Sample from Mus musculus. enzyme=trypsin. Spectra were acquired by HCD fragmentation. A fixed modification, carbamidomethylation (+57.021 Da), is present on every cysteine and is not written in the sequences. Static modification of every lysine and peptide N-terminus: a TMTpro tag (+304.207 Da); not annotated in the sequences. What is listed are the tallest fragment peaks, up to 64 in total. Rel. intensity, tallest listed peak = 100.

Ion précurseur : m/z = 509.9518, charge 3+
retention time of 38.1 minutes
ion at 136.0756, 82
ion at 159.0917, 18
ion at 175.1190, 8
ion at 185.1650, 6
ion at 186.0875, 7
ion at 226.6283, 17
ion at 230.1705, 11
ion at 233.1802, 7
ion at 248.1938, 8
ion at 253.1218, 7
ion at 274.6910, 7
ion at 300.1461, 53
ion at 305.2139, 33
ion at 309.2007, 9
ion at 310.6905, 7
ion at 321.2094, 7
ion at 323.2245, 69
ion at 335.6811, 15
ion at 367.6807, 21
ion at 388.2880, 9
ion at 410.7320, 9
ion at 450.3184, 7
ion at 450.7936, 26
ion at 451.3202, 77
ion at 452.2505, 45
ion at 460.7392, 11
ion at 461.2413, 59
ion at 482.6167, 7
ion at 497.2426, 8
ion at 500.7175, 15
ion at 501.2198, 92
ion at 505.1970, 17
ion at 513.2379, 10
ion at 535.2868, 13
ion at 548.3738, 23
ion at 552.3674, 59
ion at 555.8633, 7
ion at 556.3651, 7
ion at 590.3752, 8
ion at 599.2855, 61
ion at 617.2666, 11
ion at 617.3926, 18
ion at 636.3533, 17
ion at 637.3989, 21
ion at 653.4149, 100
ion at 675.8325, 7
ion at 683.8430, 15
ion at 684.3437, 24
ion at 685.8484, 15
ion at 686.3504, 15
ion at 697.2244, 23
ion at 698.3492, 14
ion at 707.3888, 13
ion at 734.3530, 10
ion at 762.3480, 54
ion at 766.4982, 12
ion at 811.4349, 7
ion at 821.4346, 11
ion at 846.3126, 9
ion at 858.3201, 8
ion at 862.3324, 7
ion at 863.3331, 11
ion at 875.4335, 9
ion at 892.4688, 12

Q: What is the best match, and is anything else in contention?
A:
  M(ox)M(ox)YLTTK (prob. 0.99)

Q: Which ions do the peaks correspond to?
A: 136.0756 imm Y; 305.2139 cleaved tag; 451.3202 y1; 452.2505 b1; 535.2868 b2-CH4SO; 552.3674 y2; 599.2855 b2; 653.4149 y3; 698.3492 b3-CH4SO; 734.3530 a3; 762.3480 b3; 766.4982 y4; 811.4349 b4-CH4SO; 875.4335 b4

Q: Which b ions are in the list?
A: b1, b2, b3 and b4.

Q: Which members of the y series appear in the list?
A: y1, y2, y3 and y4.